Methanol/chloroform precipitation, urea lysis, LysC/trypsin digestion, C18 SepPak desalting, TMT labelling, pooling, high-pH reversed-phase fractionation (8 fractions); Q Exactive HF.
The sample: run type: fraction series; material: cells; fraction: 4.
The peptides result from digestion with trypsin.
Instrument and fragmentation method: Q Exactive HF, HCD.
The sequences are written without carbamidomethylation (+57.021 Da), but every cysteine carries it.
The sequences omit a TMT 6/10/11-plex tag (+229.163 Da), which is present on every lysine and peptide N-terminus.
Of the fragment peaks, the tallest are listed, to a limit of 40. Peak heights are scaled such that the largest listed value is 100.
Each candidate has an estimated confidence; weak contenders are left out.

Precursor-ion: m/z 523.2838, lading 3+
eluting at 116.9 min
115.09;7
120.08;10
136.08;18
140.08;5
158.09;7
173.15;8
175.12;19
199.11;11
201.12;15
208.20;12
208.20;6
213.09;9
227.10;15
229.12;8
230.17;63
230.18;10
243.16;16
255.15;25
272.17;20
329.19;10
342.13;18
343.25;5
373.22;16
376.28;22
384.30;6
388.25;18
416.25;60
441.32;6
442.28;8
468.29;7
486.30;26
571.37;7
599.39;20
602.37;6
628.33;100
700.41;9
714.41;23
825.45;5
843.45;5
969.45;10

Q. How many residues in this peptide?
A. The peptide is 11 residues long.

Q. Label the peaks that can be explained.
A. {"y(1)": 175.12, "y(2)": 272.17, "y(3)": 373.22, "y(4)": 486.30, "y(5)": 599.39, "y(6)": 714.41, "y(7)": 843.45, "b(1)": 416.25, "b(3)": 628.33, "b(6)": 969.45, "y(1)-NH3": 158.09, "y(2)-NH3": 255.15, "y(4)-H2O": 468.29, "y(7)-H2O": 825.45, "a(1)": 388.25, "internal-TP": 199.11, "internal-DL-CO": 201.12, "internal-PD": 213.09, "internal-PE": 227.10, "internal-DL": 229.12, "internal-DPE": 342.13, "intact tag": 230.17}

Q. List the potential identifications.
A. {"WPDPEDLLTPR": "very strong, 99%"}

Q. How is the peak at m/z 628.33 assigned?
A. The peak at m/z 628.33 belongs to b(3), i.e. the first 3 residues (WPD), charge 1+.